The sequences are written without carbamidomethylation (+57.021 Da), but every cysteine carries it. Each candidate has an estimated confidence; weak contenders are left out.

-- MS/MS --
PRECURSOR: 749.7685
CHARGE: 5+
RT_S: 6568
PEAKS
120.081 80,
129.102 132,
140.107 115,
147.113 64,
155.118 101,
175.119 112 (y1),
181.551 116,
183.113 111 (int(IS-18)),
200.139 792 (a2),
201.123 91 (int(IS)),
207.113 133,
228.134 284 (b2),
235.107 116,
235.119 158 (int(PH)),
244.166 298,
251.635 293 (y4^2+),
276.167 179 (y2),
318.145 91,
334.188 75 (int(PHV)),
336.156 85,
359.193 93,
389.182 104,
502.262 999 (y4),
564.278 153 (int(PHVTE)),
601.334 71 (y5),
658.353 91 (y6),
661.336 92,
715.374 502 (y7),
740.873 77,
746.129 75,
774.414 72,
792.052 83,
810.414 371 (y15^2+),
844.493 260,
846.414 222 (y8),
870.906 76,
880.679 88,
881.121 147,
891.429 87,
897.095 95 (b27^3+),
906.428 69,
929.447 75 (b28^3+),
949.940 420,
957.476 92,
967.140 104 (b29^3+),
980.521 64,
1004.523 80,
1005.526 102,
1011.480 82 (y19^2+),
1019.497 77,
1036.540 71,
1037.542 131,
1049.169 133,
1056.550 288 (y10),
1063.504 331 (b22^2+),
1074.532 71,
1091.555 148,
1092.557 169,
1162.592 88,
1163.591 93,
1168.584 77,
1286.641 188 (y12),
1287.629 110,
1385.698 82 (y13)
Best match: NISAGSLGSLLGHHHGQGAESDPHVTEPLMGGVPETR
Estimated confidence: 90%
Modified residues: none | Calculated mass: 3743.8074 Da | Error: -0.3 ppm | Matched intensity: 56% | Cleavages seen: 14 of 36 | Taxon: Homo sapiens

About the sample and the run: Species listed for the study: Escherichia coli and Homo sapiens. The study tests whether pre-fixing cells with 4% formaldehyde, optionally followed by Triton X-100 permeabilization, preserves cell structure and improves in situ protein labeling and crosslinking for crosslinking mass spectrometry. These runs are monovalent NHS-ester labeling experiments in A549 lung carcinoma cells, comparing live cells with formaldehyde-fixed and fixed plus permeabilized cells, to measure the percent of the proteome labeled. Conditions of this sample: strain: A549; material: cells; treatment: 4% formaldehyde fixation; dose: 1 mM labeling reagent; time: 30 min labeling; medium: Ham's F-12K with 10% FBS. Digest: trypsin. Which instrument and fragmentation? Orbitrap Eclipse and HCD.